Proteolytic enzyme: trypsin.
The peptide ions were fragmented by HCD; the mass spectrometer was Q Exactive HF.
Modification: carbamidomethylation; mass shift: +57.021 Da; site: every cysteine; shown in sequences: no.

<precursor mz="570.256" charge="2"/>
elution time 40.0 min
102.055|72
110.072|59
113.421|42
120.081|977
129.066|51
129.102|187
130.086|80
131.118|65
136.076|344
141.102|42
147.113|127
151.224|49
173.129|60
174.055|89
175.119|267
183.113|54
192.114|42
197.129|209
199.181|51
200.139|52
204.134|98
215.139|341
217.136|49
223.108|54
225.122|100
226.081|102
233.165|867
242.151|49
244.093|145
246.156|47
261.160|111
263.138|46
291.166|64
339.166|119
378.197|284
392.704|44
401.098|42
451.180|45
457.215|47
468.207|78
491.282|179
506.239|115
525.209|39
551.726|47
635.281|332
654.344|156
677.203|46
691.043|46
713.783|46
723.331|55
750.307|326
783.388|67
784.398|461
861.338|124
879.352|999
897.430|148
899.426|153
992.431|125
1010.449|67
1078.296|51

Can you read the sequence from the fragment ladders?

Precursor at m/z 570.256 and 2+, hence neutral mass 1138.497 Da.

Take water plus a proton (19.018) as the start and read the y series from the C-terminus:
y1 175.119: +156.101 = R
y(n) 506.239: +331.120 = a stretch of undetermined residues
y(n) 635.281: +129.042 = E
y(n) 750.307: +115.026 = D
y(n) 879.352: +129.045 = E
y(n) 992.431: +113.079 = L/I
Last y ion to MH+: 147.07 = F

These singly charged ions give only part of the sequence: FLEDE[331.120]R. Read L as L or I.

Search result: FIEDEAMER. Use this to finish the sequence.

AME weighs 331.120, for the gap of 331.120.
The peptide's calculated mass is 1138.496 Da.

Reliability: very high
What each peak is: E immonium at 102.055, F immonium at 120.081, y1 at 175.119, a2 at 233.165, b2 at 261.160, y4 at 506.239, y5 at 635.281, y6 at 750.307, y7-18 at 861.338, y7 at 879.352, y8 at 992.431
Likely co-fragmented peptide: ELNEYLSSGK, charge 2, m/z 570.28; its peaks: y1 at 147.113, y2 at 204.134, y3 at 291.166, y4 at 378.197, y5 at 491.282, y6 at 654.344, y7 at 783.388, y8 at 897.430